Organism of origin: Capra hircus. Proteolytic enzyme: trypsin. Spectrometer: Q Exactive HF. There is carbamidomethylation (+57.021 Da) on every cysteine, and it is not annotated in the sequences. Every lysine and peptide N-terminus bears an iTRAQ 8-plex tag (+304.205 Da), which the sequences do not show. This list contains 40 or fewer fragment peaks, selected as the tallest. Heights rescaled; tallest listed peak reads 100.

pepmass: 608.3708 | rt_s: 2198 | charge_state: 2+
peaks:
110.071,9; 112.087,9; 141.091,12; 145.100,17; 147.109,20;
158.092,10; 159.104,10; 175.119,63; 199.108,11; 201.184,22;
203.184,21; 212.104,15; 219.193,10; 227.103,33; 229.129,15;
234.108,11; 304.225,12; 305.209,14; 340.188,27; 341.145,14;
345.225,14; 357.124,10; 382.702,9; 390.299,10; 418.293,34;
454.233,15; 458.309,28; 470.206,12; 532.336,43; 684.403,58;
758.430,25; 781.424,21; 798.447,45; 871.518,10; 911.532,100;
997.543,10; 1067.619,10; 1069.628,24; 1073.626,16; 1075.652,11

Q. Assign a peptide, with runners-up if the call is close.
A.
* LNPEIVAR - 98%

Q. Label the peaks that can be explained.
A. 175.119 -> y1 | 345.225 -> y3 | 458.309 -> y4 | 684.403 -> y6 | 798.447 -> y7 | 418.293 -> b1 | 532.336 -> b2 | 758.430 -> b4 | 871.518 -> b5 | 158.092 -> y1-NH3 | 229.129 -> y2-NH3 | 781.424 -> y7-NH3 | 390.299 -> a1 | 199.108 -> internal-PE-CO | 212.104 -> internal-NP | 227.103 -> internal-PE | 340.188 -> internal-PEI | 341.145 -> internal-NPE | 112.087 -> Imm-R-NH3

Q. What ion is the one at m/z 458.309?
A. m/z 458.309 = y4; the last 4 residues (IVAR), charge 1+.

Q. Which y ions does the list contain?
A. y1, y3, y4, y6 and y7.

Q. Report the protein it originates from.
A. Large ribosomal subunit protein bL9m (MRPL9, A0A452E9L1), residues 185 to 192.

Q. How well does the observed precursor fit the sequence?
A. The calculated m/z equals 608.3718; accordingly, the error equals -1.6 ppm.